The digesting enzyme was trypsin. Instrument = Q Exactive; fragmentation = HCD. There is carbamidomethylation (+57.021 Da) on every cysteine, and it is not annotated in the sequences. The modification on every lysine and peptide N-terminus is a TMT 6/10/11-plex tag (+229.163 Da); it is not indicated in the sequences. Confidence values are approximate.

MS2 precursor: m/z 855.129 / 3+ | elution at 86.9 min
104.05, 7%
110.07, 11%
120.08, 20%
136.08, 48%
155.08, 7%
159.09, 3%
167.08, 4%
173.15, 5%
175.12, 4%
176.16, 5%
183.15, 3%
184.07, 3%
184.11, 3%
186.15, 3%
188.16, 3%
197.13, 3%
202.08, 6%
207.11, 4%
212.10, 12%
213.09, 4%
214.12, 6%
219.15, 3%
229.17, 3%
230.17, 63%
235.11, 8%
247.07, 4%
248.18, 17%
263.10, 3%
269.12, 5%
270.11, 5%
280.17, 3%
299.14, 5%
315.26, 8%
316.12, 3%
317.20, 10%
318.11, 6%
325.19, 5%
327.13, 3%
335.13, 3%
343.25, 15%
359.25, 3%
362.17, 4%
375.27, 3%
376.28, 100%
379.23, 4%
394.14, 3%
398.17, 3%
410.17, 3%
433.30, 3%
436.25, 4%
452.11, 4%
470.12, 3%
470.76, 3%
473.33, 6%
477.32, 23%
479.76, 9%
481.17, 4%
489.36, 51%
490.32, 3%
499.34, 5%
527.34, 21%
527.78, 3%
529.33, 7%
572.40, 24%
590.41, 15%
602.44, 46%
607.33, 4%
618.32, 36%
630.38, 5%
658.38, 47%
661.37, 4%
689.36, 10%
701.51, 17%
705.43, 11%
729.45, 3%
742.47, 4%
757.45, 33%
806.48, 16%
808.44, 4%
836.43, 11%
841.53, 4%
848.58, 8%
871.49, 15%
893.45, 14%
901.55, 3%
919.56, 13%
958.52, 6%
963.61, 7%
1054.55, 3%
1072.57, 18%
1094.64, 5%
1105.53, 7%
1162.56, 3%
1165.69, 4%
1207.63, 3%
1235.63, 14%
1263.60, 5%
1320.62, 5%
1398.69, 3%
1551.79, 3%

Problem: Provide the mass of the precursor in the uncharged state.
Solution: The calculation (m/z − 1.00728) × 3 returns 2562.365 Da.

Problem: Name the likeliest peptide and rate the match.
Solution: SPLMVNSNYYAMDFVLIK - 99%

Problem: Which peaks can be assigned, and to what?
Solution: immonium M = 104.05, immonium F = 120.08, immonium Y = 136.08, NS-H2O internal = 184.07, NS internal = 202.08, YA-CO internal = 207.11, VN internal = 214.12, whole tag = 230.17, YA internal = 235.11, MD internal = 247.07, DF internal = 263.10, YY-CO internal = 299.14, NSN internal = 316.12, b1 = 317.20, AMD internal = 318.11, YY internal = 327.13, y1-NH3 = 359.25, DFV internal = 362.17, y1 = 376.28, MDF internal = 394.14, YYA internal = 398.17, YAMD internal = 481.17, y2 = 489.36, a3 = 499.34, b3 = 527.34, y3 = 602.44, a4 = 630.38, b4 = 658.38, y4 = 701.51, a5 = 729.45, b5 = 757.45, y5 = 848.58, b6 = 871.49, b7 = 958.52, y6 = 963.61, b8-H2O = 1054.55, b8 = 1072.57, y7 = 1094.64, y8 = 1165.69, a9 = 1207.63, b9 = 1235.63, b10 = 1398.69

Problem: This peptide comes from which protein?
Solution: Carnitine O-palmitoyltransferase 1, muscle isoform (Cpt1b, Q924X2), residues 248 to 265.